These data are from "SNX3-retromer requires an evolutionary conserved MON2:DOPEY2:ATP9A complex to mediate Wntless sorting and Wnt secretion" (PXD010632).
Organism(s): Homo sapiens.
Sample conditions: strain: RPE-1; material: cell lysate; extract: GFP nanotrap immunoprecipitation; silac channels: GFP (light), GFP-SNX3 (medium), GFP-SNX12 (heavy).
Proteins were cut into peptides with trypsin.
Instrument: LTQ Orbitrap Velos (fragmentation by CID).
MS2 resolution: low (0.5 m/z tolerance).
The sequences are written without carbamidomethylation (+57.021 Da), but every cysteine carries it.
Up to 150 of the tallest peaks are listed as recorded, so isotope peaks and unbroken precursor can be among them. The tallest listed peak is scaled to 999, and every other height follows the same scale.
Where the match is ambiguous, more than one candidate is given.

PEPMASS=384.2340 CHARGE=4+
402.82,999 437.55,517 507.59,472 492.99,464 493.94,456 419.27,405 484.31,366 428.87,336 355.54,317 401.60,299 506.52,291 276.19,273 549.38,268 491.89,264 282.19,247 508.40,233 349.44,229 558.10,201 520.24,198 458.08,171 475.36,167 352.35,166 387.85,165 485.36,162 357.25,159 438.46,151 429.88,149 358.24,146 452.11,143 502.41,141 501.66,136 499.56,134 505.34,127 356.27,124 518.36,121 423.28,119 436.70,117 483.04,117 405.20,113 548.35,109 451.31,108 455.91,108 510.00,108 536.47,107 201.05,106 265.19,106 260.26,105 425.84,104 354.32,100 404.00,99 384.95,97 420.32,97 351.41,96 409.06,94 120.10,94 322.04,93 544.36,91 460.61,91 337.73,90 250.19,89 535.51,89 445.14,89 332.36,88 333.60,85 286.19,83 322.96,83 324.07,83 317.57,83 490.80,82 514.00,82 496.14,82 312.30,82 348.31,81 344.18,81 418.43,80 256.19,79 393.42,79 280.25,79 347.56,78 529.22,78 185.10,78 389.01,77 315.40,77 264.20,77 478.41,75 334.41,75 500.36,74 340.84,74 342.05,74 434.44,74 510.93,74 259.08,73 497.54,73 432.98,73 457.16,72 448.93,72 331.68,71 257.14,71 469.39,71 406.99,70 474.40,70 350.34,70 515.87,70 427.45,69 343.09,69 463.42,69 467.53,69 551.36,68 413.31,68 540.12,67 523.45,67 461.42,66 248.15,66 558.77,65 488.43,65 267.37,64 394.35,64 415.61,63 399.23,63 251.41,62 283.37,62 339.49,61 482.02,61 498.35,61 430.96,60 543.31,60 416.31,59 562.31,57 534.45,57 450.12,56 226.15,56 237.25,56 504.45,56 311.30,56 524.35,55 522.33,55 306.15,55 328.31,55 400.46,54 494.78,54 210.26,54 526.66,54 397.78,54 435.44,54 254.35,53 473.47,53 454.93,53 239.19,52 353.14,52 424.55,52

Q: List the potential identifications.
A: R[+6.0201]PER[+6.0201]PVGPLTHTR[+6.0201]
Chance of being right: 0.99
Competing matches: nothing close

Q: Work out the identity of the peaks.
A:
* 282.19 = y2
* 419.27 = y3
* 520.24 = y4
* 260.26 = b2
* 551.36 = b4
* 402.82 = b7(2+)
* 451.31 = b8(2+)
* 507.59 = b9(2+)
* 420.32 = y3+i

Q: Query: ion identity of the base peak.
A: m/z 402.82 is labelled b7(2+), which refers to the first 7 residues (RPERPVG), charge 2+.

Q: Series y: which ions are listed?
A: y2, y3 and y4.

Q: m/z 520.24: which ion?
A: At m/z 520.24 the ion is y4, which denotes the last 4 residues (THTR), charge 1+.

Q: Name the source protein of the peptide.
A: SH3 domain-containing kinase-binding protein 1 (SH3KBP1, Q96B97), residues 421 to 433.